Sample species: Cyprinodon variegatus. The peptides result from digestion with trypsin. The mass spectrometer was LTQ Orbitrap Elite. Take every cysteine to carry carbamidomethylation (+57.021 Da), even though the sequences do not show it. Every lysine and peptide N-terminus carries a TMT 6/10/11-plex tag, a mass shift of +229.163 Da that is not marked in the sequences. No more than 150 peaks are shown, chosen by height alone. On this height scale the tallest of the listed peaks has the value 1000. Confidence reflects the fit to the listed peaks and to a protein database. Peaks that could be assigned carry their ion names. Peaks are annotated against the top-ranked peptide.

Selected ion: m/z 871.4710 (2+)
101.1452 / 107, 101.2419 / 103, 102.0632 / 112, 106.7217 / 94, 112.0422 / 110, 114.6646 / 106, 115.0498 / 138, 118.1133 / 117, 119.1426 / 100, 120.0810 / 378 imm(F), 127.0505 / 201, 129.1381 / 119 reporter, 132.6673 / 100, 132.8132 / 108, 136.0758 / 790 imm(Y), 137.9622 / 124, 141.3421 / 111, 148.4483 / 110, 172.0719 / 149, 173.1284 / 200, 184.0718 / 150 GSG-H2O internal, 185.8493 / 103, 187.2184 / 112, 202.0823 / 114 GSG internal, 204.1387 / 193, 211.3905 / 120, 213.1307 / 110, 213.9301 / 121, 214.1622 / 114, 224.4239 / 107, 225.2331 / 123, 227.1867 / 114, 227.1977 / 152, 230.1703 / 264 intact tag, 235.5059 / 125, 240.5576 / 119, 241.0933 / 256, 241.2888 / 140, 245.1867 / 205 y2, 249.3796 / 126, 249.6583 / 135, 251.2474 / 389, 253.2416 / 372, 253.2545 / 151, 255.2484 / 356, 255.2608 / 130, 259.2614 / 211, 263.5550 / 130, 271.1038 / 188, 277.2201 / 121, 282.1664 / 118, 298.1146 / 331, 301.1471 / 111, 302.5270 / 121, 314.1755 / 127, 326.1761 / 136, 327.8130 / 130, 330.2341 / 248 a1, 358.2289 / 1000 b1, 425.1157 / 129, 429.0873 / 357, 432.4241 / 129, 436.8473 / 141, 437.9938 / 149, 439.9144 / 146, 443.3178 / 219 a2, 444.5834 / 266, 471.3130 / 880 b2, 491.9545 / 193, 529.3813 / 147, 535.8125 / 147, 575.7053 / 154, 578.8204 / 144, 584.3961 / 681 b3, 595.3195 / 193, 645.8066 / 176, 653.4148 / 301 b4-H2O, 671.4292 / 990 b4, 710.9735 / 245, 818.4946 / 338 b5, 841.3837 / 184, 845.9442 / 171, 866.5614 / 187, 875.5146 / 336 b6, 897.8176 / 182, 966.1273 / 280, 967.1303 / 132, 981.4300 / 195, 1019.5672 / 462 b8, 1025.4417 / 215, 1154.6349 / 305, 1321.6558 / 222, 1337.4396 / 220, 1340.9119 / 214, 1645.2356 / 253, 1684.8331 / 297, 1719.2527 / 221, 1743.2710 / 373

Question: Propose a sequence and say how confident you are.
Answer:
- QILSFGSGYGGNSLL (0.99)

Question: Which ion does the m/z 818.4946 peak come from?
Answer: The peak at m/z 818.4946 is b5: the first 5 residues (QILSF), charge 1+.